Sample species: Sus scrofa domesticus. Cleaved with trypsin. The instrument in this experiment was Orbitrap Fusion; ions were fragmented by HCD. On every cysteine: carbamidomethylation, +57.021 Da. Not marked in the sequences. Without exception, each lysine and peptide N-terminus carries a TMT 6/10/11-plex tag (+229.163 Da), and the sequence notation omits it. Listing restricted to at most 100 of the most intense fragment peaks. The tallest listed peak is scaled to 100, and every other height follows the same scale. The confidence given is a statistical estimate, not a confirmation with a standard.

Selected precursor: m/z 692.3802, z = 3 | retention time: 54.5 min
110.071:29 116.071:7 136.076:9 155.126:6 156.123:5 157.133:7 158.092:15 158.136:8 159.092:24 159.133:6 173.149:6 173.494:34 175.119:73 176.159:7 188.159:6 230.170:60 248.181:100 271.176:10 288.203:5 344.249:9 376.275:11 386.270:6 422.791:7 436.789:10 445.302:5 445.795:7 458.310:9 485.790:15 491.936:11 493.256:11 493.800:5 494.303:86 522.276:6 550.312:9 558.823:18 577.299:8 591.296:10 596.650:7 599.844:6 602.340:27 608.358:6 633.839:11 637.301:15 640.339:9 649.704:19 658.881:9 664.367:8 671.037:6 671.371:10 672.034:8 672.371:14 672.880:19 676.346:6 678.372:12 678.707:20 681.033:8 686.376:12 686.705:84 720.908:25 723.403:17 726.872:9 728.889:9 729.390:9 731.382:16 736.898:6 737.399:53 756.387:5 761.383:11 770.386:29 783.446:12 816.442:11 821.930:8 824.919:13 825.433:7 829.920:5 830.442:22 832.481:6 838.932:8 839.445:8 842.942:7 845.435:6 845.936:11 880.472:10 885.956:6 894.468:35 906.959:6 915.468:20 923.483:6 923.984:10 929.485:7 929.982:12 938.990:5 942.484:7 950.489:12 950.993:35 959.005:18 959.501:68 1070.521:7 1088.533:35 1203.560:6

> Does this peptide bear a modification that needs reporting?
No, nothing to report.

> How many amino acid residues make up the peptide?
12 residues long.

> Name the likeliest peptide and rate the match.
  RKEDEVEEWQLR (very high)

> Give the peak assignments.
* 494.303 = b4^2
* 686.705 = precursor-NH3^3
* 175.119 = y1
* 959.501 = y7
* 230.170 = intact tag
* 737.399 = b8^2
* 1088.533 = y8
* 894.468 = b10^2
* 602.340 = y4
* 159.092 = Imm-W
* 830.442 = b9^2
* 672.880 = b7^2
* 558.823 = b5^2
* 731.382 = y5
* 485.790 = b4-NH3^2
* 158.092 = y1-NH3
* 686.376 = precursor-H2O^3
* 845.936 = y11^2 13C
* 436.789 = b3^2
* 271.176 = y2-NH3
* 729.390 = b8-NH3^2 13C
* 728.889 = b8-NH3^2
* 550.312 = b5-NH3^2
* 821.930 = b9-NH3^2
* 664.367 = b7-NH3^2
* 1070.521 = y8-H2O
* 386.270 = b1
* 608.358 = b6^2
* 845.435 = y11^2
* 885.956 = b10-NH3^2
* 599.844 = b6-NH3^2
* 1203.560 = y9
* 288.203 = y2

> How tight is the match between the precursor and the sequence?
Against the calculated m/z of 692.3810, the error is -1.2 ppm.

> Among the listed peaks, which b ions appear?
b1, b3, b4, b5, b6, b7, b8, b9 and b10.

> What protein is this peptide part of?
Ezrin (A0A480UUL9), residues 437 to 448 (not unique: other genes encoding it, 5).

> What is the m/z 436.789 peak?
Ion b3^2 is the peak at m/z 436.789: the first 3 residues (RKE), charge 2+.